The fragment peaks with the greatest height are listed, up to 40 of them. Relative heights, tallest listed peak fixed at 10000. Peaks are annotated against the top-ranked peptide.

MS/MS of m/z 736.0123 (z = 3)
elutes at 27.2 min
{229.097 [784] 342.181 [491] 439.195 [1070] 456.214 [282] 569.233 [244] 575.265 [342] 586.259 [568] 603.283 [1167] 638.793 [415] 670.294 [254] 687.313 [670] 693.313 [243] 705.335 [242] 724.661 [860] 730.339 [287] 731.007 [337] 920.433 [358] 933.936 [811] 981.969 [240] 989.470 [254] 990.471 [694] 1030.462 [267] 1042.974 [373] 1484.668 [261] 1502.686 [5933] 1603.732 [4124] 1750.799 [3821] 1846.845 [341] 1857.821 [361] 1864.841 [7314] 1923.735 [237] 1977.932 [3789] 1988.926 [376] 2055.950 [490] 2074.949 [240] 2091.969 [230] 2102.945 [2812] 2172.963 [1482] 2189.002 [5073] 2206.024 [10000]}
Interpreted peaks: 638.793 y11++, 1502.686 y13+ +PE, 1603.732 y14+ +T, 1750.799 y15+ +F, 1864.841 y16+ +N, 1977.932 y17+ +L, 989.470 y17++, 2091.969 y18+ +N, 229.097 b2+ +NN, 342.181 b3+ +L, 456.214 b4+ +N, 603.283 b5+ +F, 1030.462 b18++, 1484.668 y13-H2O+, 1846.845 y16-H2O+, 2074.949 y18-NH3+, 439.195 b4-NH3+, 586.259 b5-NH3+, 687.313 b6-NH3+, 730.339 p-NH3+++, 2206.024 p+
Best match: NNLNFTPENDKGANTDWQK - good, 90%
Precursor error: +2.9 ppm | Intensity explained: 73% | Cleavages seen: 8 of 18 | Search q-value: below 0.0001 | From protein: SusC-like TonB-dependent receptor (Fjoh_3127, A5FF77) | Residues: 266-284 | Species: Flavobacterium johnsoniae | Measured neutral mass: 2205.015 Da

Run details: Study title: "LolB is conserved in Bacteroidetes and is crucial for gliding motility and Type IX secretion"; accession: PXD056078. The material is from Flavobacterium johnsoniae. The proteins underwent trypsin digestion. Instrument of acquisition: timsTOF Pro.